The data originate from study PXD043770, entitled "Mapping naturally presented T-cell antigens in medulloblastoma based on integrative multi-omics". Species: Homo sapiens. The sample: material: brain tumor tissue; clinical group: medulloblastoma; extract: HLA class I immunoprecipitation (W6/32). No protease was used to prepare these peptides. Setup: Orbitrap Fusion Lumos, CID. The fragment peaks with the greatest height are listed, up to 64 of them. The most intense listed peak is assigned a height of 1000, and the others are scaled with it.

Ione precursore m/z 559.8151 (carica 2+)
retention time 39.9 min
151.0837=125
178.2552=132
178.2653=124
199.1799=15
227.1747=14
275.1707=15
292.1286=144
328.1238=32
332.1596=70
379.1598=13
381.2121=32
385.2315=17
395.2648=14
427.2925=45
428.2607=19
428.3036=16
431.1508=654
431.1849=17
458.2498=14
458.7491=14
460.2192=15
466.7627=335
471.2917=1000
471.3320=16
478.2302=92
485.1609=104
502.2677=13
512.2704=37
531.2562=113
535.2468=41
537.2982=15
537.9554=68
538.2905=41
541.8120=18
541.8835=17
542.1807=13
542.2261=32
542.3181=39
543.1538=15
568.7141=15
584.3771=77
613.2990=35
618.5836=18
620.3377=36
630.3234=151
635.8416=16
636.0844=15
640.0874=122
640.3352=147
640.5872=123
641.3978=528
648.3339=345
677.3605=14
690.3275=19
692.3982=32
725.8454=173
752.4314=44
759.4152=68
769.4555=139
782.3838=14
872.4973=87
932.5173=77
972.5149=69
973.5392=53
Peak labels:
- 275.1707: y2
- 471.2917: y4
- 584.3771: y5
- 641.3978: y6
- 769.4555: y7
- 385.2315: y7^2+
- 932.5173: y8
- 466.7627: y8^2+
- 478.2302: b4
- 535.2468: b5
- 648.3339: b6
- 972.5149: b9
- 752.4314: y7-NH3
- 458.2498: y8-NH3^2+
- 332.1596: b3-H2O
- 460.2192: b4-H2O
- 630.3234: b6-H2O
- 620.3377: a6
- 292.1286: int(YQ)
- 379.1598: int(SYQ)
- 458.7491: y8-NH3^2+ isotope
Ranking:
1. VSYQGLPVQK [secure, 99%]
Mods: none
Elemental formula: C51H83N13O15
Matched intensity: 54%
Bonds covered: 7 of 9
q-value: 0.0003
Source protein: Latent-transforming growth factor beta-binding protein 1 (LTBP1, Q14766)
Protein's organism: Homo sapiens
Residues whose order the peaks leave open: V1-S2, P7-V8